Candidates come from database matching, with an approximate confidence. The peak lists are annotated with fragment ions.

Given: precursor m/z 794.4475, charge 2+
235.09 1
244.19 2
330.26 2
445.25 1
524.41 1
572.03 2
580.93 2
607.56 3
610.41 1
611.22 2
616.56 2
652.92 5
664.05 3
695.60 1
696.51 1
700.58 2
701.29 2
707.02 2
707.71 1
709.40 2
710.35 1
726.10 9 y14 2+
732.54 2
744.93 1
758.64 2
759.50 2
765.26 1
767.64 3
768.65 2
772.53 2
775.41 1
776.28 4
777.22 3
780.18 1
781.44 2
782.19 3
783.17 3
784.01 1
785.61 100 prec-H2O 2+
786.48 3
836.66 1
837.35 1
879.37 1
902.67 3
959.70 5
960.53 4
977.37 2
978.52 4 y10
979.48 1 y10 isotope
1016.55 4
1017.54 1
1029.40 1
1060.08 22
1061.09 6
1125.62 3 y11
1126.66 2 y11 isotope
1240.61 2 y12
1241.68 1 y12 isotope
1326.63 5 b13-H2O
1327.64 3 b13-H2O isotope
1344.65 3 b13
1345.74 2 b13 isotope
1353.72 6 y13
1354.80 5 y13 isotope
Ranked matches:
* HPIDFPTAPALAIPK (high, 99%)
Mods: none | Chemical formula: C76H118N18O19 | Mass error: -1.0 ppm | Matched intensity: 53% | Backbone bonds with an ion: 6 of 14 | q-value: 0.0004 | Precursor neutral mass: 1586.880 Da | Stretches of unproven order: P6-I13, P14-K15

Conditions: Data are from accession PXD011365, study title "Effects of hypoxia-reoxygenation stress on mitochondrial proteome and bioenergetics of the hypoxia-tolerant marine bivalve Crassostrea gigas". The sample material stems from Magallana gigas. The peptides result from digestion with trypsin. For these spectra the fragmentation method was CID. Fragment masses are of low resolution, good to about 0.5 m/z.